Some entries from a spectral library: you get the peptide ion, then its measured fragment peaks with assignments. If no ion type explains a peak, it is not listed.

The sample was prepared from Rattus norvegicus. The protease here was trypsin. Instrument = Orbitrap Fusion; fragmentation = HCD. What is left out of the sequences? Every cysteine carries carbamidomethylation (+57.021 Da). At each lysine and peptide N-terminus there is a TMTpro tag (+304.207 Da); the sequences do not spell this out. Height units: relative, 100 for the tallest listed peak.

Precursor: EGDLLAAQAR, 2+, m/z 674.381
143.082/3 [internal AA]
157.108/3 [y1-H2O]
158.092/11 [y1-NH3]
175.119/47 [y1]
185.129/2 [internal LA]
200.103/5 [internal AQ]
229.129/9 [y2-NH3]
246.156/10 [y2]
271.140/6 [internal AAQ]
286.140/3 [internal GDL]
305.214/7 [whole tag]
342.177/2 [internal AAQA]
357.188/7 [y3-NH3]
369.250/2 [internal LLAA]
374.214/6 [y3]
384.224/2 [internal LAAQ]
399.224/2 [internal GDLL]
406.262/7 [a1]
428.225/5 [y4-NH3]
434.257/17 [b1]
445.252/11 [y4]
491.278/3 [b2]
499.262/3 [y5-NH3]
516.289/13 [y5]
606.305/44 [b3]
612.344/2 [y6-NH3]
629.372/9 [y6]
665.375/7 [parent-H2O++]
691.395/2 [a4]
719.389/46 [b4]
725.430/3 [y7-NH3]
742.456/100 [y7]
804.479/3 [a5]
832.473/25 [b5]
839.474/2 [y8-H2O]
840.457/3 [y8-NH3]
857.483/3 [y8]
903.509/17 [b6]
914.505/38 [y9]
974.548/13 [b7]
1102.603/3 [b8]
Conf.: secure, 99%